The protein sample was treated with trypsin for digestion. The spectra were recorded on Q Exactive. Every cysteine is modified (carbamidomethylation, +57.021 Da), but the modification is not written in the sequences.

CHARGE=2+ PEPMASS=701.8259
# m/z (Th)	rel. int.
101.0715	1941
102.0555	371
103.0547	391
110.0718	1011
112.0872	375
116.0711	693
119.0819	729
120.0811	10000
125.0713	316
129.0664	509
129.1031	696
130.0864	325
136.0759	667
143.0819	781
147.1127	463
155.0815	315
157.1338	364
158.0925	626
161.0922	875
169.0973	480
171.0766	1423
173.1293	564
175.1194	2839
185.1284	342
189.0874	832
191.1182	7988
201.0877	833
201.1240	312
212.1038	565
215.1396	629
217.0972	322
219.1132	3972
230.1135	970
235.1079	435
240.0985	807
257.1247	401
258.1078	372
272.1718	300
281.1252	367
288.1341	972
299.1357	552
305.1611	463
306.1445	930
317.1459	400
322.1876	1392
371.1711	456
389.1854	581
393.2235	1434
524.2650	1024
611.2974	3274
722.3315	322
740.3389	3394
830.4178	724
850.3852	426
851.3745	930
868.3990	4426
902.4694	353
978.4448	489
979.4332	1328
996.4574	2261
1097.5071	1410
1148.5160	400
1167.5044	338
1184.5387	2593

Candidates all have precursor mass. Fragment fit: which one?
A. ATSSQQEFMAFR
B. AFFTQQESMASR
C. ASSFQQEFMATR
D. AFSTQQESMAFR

Candidate D.

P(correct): 99%
Explained peaks:
101.0715 Q immonium
102.0555 E immonium
112.0872 R-17 immonium
120.0811 F immonium
158.0925 y1-17
161.0922 int(ST-28)
171.0766 int(ST-18)
175.1194 y1
189.0874 int(ST)
191.1182 a2
212.1038 int(TQ-18)
217.0972 int(FS-18)
219.1132 b2
230.1135 int(TQ)
235.1079 int(FS)
240.0985 int(QE-18)
257.1247 int(QQ)
258.1078 int(QE)
288.1341 b3-18
299.1357 int(STQ-18)
305.1611 y2-17
306.1445 b3
317.1459 int(STQ)
322.1876 y2
389.1854 b4-18
393.2235 y3
524.2650 y4
611.2974 y5
722.3315 y6-18
740.3389 y6
850.3852 y7-18
851.3745 y7-17
868.3990 y7
978.4448 y8-18
979.4332 y8-17
996.4574 y8
1097.5071 y9
1167.5044 y10-17
1184.5387 y10